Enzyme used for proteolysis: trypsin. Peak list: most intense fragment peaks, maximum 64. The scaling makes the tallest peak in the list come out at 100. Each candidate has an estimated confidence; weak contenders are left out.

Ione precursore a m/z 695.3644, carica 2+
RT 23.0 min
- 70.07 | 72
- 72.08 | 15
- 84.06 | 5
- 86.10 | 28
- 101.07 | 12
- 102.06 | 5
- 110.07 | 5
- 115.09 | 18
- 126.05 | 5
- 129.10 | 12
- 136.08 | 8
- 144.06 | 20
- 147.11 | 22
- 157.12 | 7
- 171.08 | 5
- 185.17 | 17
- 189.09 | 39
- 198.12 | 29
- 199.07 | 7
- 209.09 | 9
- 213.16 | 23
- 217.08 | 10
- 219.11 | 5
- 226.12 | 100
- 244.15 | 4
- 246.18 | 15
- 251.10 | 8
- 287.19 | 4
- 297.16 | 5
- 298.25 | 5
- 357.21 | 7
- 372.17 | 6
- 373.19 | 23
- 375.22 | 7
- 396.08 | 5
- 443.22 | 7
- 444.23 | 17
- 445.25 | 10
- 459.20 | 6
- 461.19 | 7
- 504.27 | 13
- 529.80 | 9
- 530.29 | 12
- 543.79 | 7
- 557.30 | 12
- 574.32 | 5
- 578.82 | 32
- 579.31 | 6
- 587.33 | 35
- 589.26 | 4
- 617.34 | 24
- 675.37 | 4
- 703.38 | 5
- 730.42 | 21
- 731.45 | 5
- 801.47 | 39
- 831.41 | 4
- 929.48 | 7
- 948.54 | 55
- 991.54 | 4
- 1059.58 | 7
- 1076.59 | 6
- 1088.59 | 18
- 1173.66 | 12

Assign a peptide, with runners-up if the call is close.
DTPQFALLEEVK
Confidence in the match: 99%

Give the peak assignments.
70.07 immonium P, 72.08 immonium V, 86.10 immonium L/I, 101.07 immonium Q, 102.06 immonium E, 147.11 y1, 189.09 a2, 198.12 int(PQ-28), 199.07 b2-18, 217.08 b2, 219.11 int(FA), 226.12 int(PQ), 246.18 y2, 357.21 y3-18, 372.17 int(LEE), 373.19 int(PQF), 375.22 y3, 444.23 int(PQFA), 504.27 y4, 529.80 y9-18^2, 530.29 y9-17^2, 578.82 y10-17^2, 587.33 y10^2, 589.26 b5, 617.34 y5, 730.42 y6, 801.47 y7, 948.54 y8, 1059.58 y9-17, 1076.59 y9, 1173.66 y10

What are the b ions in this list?
b2 and b5.

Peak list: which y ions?
y1, y2, y3, y4, y5, y6, y7, y8, y9 and y10.

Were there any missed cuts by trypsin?
None present.